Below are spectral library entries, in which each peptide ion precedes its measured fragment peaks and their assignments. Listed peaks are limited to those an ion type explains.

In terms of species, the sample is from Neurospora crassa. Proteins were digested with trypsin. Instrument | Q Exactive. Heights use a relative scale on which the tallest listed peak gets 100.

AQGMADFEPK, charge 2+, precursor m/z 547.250
102.055:14 imm E
120.081:37 imm F
129.102:97 y1-H2O
130.086:30 y1-NH3
147.113:54 y1
183.076:42 b2-NH3
200.103:34 b2
226.155:23 y2-H2O
244.165:100 y2
257.124:20 b3
260.106:53 int(GMA)
334.140:12 int(ADF)
355.197:20 y3-H2O
520.278:22 y4
635.305:11 y5
706.341:27 y6
894.402:29 y8
ID confidence: 99%

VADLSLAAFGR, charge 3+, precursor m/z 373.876
112.087:10 imm R-NH3
115.087:24 int(AA-CO)
120.081:100 imm F
143.081:10 int(AA)
143.118:26 a2
157.134:10 int(LA-CO)
158.092:25 y1-NH3
171.113:19 b2
173.128:12 int(LS-CO)
175.119:63 y1
183.113:8 int(LS-H2O)
185.128:9 int(LA)
187.071:7 int(AD)
191.118:23 int(AF-CO)
201.123:39 int(LS)
215.114:30 y2-NH3
219.112:7 int(AF)
229.118:9 int(DL)
232.140:35 y2
254.150:8 int(SLA-H2O)
272.161:7 int(SLA)
286.139:34 b3
298.138:19 int(DLS-H2O)
316.150:9 int(DLS)
362.182:17 y3-NH3
379.208:81 y3
450.245:96 y4
468.244:15 b5-H2O
486.255:7 b5
521.283:67 y5
634.367:10 y6
721.395:12 y7
ID confidence: 99%

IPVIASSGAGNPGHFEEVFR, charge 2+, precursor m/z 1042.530
110.071:7 imm H
120.081:4 imm F
169.133:27 int(PV-CO)
175.119:14 y1
183.149:21 a2
185.128:9 int(IA)
197.128:60 int(PV)
211.144:53 b2
282.216:3 a3
292.201:8 b3-H2O
310.212:100 b3
322.186:11 y2
381.250:39 int(PVIA)
395.303:20 a4
421.256:13 y3
423.297:23 b4
466.337:4 a5
468.281:4 int(PVIAS)
494.331:10 b5
550.296:13 y4
679.344:11 y5
826.404:15 y6
963.467:13 y7
967.511:3 b11
1020.481:7 y8
1117.540:67 y9
1231.570:8 y10
1288.609:23 y11
1359.646:3 y12
1416.672:19 y13
1503.691:17 y14
1590.734:29 y15
1661.770:21 y16
ID confidence: 99%

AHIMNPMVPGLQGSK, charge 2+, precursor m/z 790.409
110.072:16 imm H
129.102:10 y1-H2O
130.086:2 y1-NH3
147.113:4 y1
155.081:3 int(PG)
181.109:10 a2
201.105:2 int(PM-CO)
209.103:100 b2
212.103:3 int(NP)
223.155:4 int(HI-CO)
229.100:4 int(PM)
234.144:2 y2
251.150:4 int(HI)
268.165:4 int(PGL)
291.165:5 y3
304.177:4 b3-H2O
322.187:53 b3
328.168:4 int(PMV)
343.143:4 int(MNP)
359.172:2 int(IMN)
396.224:10 int(PGLQ)
398.186:2 b7++
401.214:3 y4-H2O
402.198:6 y4-NH3
419.225:6 y4
442.209:3 int(NPMV)
453.229:6 b4
474.185:2 int(MNPM)
496.236:2 int(HIMN)
532.309:3 y5
539.276:3 a5
540.278:3 int(PGLQGS)
550.241:2 b5-NH3
567.268:7 b5
589.330:4 y6
668.372:7 y7-H2O
669.363:5 y7-NH3
686.383:72 y7
785.452:7 y8
795.367:2 b7
894.425:2 b8
1013.545:14 y10
1127.579:2 y11
1258.625:2 y12
ID confidence: 99%

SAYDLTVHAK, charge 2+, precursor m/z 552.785
110.072:46 imm H
129.102:40 y1-H2O
130.086:19 y1-NH3
131.082:56 a2
136.076:100 imm Y
147.113:37 y1
159.076:22 b2
200.139:6 y2-H2O
201.123:6 y2-NH3
209.103:19 int(HA)
218.150:8 y2
251.102:7 int(YD-CO)
279.097:14 int(YD)
337.198:5 y3-H2O
338.182:6 y3-NH3
355.208:31 y3
409.221:3 int(TVHA)
451.267:3 int(LTVH)
454.278:11 y4
538.298:3 y5-NH3
555.325:15 y5
668.410:21 y6
783.431:21 y7
946.493:10 y8
ID confidence: 99%